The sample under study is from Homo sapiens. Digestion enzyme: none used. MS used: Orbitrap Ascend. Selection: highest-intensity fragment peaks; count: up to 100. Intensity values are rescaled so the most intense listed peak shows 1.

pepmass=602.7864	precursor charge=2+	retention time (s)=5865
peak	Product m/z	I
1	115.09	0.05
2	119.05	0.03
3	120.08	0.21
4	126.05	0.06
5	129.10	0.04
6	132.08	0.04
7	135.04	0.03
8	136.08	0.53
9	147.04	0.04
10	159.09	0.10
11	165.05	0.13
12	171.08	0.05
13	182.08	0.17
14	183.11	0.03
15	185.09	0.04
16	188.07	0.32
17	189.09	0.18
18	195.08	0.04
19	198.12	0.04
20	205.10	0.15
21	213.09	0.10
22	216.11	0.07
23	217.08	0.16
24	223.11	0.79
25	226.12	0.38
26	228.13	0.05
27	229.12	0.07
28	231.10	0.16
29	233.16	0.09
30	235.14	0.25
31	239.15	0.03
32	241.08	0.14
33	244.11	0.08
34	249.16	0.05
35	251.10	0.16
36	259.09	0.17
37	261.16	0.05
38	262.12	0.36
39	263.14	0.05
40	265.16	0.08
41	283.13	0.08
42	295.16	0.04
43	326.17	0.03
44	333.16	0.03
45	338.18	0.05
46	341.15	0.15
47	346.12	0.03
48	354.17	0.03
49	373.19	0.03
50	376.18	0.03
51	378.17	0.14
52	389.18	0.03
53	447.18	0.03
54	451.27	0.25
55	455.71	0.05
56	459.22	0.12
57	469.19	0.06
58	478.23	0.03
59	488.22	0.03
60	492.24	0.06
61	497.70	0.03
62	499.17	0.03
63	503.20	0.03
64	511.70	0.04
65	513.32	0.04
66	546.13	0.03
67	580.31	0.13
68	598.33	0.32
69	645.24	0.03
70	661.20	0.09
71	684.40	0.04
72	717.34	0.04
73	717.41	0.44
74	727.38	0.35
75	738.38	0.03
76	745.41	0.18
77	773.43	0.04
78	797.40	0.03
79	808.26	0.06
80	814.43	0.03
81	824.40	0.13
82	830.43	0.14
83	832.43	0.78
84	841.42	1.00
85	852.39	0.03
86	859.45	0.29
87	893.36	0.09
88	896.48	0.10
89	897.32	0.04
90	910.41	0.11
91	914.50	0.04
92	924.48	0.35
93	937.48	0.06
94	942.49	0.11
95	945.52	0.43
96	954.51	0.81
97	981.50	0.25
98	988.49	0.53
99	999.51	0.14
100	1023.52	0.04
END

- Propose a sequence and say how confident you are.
  SEENFFRIY
Probability: 99%

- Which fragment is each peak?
  182.08 (y1+), 295.16 (y2+), 451.27 (y3+), 598.33 (y4+), 745.41 (y5+), 859.45 (y6+), 988.49 (y7+), 217.08 (b2+), 346.12 (b3+), 910.41 (b7+), 455.71 (b7++), 189.09 (a2+), 120.08 (imm. F), 136.08 (imm. Y)
Probably co-isolated: EEIDLRSVGW (2+, m/z 602.30): 205.10 (y1+), 259.09 (b2+), 262.12 (y2+), 717.41 (y6+), 832.43 (y7+), 942.49 (b8+), 999.51 (b9+)